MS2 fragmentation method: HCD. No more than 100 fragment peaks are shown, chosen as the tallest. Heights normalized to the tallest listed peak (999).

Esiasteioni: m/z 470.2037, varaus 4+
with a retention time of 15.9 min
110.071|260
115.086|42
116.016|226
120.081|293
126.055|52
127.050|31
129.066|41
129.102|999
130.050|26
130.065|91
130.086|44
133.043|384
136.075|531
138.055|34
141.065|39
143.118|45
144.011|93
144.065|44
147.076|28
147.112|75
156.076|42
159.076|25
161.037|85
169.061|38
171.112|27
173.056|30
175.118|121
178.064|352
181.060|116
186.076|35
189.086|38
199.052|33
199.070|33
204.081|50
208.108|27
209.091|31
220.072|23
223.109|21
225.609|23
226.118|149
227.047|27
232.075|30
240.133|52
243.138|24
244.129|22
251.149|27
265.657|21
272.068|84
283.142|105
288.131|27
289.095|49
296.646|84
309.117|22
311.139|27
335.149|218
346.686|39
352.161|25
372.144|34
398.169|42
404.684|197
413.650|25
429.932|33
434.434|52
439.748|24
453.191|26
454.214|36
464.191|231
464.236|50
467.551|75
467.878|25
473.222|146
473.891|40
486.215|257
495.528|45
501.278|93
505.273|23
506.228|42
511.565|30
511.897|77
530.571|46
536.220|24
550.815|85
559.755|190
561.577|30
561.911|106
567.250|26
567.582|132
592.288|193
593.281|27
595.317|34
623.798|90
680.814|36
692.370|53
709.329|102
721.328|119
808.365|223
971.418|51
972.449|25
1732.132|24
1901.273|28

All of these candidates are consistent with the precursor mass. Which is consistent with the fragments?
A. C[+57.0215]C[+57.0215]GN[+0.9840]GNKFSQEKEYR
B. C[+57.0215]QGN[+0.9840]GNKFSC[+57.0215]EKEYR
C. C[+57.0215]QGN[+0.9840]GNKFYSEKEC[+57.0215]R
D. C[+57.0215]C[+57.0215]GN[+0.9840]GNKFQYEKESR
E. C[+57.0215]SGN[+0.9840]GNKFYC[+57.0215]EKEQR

Pick C, C[+57.0215]QGN[+0.9840]GNKFYSEKEC[+57.0215]R. Matched b and y ions per candidate: 2 for A, 13 for B, 19 for C, 1 for D and 1 for E.

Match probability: 98%
Assigned peaks:
120.081: immonium F
133.043: a1+
136.075: immonium Y
173.056: GN[+0.9840] internal
175.118: y1+
272.068: b2-NH3+
283.142: FY-CO internal
288.131: y4-NH3++
289.095: b2+
296.646: y4++
311.139: FY internal
335.149: y2+
352.161: y5-H2O++
372.144: b7-NH3++
398.169: FYS internal
404.684: y6++
454.214: y10+++
464.191: y3+
473.222: y11+++
486.215: y7++
511.565: y12+++
530.571: y13+++
559.755: y8++
592.288: y4+
623.798: y9++
680.814: y10++
709.329: y11++
721.328: y5+
808.365: y6+
971.418: y7+